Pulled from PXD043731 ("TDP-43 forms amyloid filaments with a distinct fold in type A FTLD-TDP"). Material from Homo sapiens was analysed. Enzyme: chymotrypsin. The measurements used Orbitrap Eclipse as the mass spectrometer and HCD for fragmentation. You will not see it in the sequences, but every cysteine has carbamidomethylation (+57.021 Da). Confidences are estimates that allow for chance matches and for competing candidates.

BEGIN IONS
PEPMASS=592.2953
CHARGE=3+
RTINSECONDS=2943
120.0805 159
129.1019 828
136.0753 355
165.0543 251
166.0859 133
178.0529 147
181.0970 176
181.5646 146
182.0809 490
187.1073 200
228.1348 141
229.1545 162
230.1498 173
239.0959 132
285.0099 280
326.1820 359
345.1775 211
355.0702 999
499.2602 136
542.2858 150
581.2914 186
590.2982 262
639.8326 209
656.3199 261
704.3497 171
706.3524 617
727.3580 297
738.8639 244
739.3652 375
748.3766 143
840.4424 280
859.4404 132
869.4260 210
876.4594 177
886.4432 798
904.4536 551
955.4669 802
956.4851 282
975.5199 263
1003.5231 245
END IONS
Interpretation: RGGLDVTHGQTGVESVY
Match confidence: highly likely, 90%
Modifications: none | Precursor error: -0.3 ppm
Assigned peaks: 182.08 [y1] | 499.26 [b5] | 590.30 [b12²⁺] | 639.83 [b13²⁺] | 704.35 [b14²⁺] | 1003.52 [b10-H2O] | 581.29 [b12-H2O²⁺] | 738.86 [b15-H2O²⁺] | 739.37 [b15-NH3²⁺] | 228.13 [GGL internal] | 136.08 [imm(Y)]